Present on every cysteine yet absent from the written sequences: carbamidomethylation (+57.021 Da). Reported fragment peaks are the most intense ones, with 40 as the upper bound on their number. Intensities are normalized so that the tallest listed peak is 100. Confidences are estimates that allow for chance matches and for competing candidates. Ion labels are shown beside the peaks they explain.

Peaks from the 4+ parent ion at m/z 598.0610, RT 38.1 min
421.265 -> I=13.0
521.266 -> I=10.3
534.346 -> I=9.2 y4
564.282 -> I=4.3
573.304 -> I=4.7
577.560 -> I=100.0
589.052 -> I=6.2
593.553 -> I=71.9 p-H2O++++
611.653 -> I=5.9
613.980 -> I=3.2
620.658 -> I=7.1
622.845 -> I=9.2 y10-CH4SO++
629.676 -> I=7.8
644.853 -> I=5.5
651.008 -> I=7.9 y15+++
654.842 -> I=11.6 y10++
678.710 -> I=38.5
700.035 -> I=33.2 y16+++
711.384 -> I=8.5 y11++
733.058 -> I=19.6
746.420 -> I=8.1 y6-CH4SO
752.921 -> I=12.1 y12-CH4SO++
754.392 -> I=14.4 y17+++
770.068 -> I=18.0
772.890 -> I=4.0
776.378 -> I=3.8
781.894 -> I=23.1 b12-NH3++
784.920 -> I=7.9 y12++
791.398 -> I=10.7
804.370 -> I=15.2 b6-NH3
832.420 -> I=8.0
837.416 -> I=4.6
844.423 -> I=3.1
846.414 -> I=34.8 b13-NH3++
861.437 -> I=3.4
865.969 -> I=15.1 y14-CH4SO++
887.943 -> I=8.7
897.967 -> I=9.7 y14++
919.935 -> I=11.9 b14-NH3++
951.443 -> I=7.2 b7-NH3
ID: QYFRPEFLNRLDEM[Oxidation]IVFR
Confidence: 0.90
Elemental formula: C110H165N29O29S; Theoretical neutral mass: 2388.2049 Da; Bonds covered: 8 of 17; Precursor neutral mass: 2388.215 Da

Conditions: Source organism: Arabidopsis thaliana. Recorded for this sample: material: rosette leaf, StrepTactin affinity eluate. The proteins had been digested by trypsin. The measurements were made on Q Exactive.